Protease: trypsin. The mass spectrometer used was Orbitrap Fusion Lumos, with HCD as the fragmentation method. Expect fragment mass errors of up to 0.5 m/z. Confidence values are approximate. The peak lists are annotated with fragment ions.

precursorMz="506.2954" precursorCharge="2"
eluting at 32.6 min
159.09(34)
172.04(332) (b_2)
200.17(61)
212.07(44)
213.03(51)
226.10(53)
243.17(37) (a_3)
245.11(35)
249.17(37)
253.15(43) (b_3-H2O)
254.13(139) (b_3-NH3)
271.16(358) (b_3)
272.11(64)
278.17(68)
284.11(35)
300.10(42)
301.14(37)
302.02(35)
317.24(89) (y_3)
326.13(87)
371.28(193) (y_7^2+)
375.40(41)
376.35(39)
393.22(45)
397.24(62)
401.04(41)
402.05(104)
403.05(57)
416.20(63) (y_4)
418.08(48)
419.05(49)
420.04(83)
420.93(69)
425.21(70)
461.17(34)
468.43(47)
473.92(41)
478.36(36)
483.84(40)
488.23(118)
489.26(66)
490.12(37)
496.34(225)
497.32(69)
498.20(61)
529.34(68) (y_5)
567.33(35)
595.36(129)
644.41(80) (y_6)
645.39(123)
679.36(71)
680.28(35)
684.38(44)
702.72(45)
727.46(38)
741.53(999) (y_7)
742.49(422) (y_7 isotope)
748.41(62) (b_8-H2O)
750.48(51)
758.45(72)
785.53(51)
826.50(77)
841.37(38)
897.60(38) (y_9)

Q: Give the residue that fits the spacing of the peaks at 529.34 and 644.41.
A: A residue mass of 115.03, that of aspartate (D), matches the observed gap of 115.07.

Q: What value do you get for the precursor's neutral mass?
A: From (m/z − 1.00728) × 2 we get 1010.576 Da.

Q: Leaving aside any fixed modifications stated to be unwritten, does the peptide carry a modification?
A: Modifications to report: none.

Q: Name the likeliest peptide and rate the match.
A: NGVPDLVAVK
Conf.: very high

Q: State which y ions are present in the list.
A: y3, y4, y5, y6, y7 and y9.

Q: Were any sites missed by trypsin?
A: No missed cleavages.